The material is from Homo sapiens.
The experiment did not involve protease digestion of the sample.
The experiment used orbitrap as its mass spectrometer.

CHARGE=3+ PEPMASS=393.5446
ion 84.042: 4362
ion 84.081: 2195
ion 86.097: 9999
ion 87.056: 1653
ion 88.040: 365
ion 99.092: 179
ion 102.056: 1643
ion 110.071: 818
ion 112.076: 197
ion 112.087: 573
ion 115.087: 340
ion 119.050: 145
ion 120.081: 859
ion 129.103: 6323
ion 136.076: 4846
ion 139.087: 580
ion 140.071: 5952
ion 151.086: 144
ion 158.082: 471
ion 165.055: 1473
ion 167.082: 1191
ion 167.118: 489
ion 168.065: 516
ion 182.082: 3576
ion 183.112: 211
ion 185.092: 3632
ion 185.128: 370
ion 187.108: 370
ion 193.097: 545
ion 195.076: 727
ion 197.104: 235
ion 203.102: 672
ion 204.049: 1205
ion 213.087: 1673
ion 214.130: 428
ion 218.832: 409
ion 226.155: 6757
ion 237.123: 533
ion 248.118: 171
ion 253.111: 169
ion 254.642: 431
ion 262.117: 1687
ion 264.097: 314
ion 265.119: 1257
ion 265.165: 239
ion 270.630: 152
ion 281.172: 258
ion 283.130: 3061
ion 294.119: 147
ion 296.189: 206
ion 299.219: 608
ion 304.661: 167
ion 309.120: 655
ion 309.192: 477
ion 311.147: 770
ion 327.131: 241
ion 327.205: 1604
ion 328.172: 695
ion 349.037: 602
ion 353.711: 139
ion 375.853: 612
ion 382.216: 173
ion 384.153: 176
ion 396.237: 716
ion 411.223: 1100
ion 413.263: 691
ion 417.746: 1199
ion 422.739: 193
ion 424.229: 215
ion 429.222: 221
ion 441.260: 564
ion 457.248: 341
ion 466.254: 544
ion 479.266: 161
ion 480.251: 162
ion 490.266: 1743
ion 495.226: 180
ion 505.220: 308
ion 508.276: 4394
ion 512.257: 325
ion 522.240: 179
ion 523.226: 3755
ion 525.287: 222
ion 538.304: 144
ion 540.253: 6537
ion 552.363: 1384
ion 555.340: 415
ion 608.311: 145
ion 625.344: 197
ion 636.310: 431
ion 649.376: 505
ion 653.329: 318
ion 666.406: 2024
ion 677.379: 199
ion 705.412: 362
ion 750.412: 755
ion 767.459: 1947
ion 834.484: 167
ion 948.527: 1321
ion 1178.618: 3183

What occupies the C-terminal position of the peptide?
Y, tyrosine.

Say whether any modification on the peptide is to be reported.
Modifications to report: none.

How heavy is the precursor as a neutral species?
1177.612 Da, found by subtracting 1.00728 from the m/z and multiplying the difference by 3.

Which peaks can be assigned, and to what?
y1 +Y = 182.082; y2 +T = 283.130; y3 +K = 411.223; y4 +P = 508.276; y4++ = 254.642; y7 +GRI = 834.484; y7++ = 417.746; y8 +N = 948.527; y9++ +T = 525.287; y2-H2O = 265.119; y4-H2O = 490.266; y8-NH3++ = 466.254; b2-H2O = 213.087; b3-H2O = 327.131; b4-H2O = 384.153; b5-H2O = 540.253; b5-H2O++ = 270.630; a1 = 102.056; a2 = 203.102; parent = 1178.618; int(PKT-H2O) = 309.192; int(PKT) = 327.205; int(NGR) = 328.172; int(TNGR) = 429.222; int(NGRI) = 441.260; imm(K-NH3) = 84.081; imm(L/I) = 86.097; imm(N) = 87.056; imm(R-NH3) = 112.087; imm(Y) = 136.076

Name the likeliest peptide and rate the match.
ETNGRIPKTY
Estimated probability: 99%